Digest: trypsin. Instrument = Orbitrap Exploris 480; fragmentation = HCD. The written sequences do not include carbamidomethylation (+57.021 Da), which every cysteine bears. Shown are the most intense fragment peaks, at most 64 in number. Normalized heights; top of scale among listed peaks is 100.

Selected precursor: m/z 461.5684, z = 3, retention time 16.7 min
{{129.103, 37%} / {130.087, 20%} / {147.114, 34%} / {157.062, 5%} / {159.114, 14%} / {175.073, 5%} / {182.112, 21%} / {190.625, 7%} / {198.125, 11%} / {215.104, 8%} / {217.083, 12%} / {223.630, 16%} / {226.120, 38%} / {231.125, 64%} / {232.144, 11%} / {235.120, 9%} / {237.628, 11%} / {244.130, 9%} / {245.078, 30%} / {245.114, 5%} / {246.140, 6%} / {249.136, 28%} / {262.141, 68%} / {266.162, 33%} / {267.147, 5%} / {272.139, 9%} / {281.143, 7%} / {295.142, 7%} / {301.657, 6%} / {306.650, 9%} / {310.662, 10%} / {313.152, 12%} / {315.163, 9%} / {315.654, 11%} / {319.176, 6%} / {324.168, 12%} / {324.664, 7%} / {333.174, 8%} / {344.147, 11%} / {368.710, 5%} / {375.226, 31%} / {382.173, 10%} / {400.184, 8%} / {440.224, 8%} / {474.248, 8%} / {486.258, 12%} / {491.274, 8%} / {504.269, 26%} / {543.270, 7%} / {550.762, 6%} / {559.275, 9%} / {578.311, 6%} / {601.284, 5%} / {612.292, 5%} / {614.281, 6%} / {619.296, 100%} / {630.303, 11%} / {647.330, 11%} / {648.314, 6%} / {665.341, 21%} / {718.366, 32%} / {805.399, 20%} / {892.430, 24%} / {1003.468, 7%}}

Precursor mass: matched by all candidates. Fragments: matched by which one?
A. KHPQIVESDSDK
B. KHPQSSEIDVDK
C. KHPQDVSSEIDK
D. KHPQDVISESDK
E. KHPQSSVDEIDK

E, i.e. KHPQSSVDEIDK. Matched b and y ions per candidate: 8 for A, 13 for B, 11 for C, 8 for D and 17 for E.

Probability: 0.99
What each peak is:
619.296	y5
262.141	y2
226.120	int(PQ)
129.103	y1-H2O
147.114	y1
266.162	b2
718.366	y6
375.226	y3
245.078	int(DE)
249.136	b2-NH3
504.269	y4
892.430	y8
182.112	b3 2+
665.341	b6
805.399	y7
130.087	y1-NH3
324.168	b6-H2O 2+
313.152	int(PQS)
486.258	y4-H2O
217.083	int(DE-CO)
344.147	int(VDE)
647.330	b6-H2O
237.628	b4-NH3 2+
198.125	int(PQ-CO)
559.275	y10 2+
244.130	y2-H2O
235.120	int(HP)
491.274	b4
440.224	b8 2+
333.174	b6 2+
474.248	b4-NH3
400.184	int(PQSS)
215.104	int(VD)
1003.468	y9-NH3
295.142	int(PQS-H2O)
324.664	b6-NH3 2+
281.143	b5-NH3 2+
578.311	b5
550.762	y10-NH3 2+
648.314	b6-NH3
246.140	b4 2+
614.281	int(PQSSVD)
601.284	y5-H2O
245.114	y2-NH3
175.073	int(SS)
157.062	int(SS-H2O)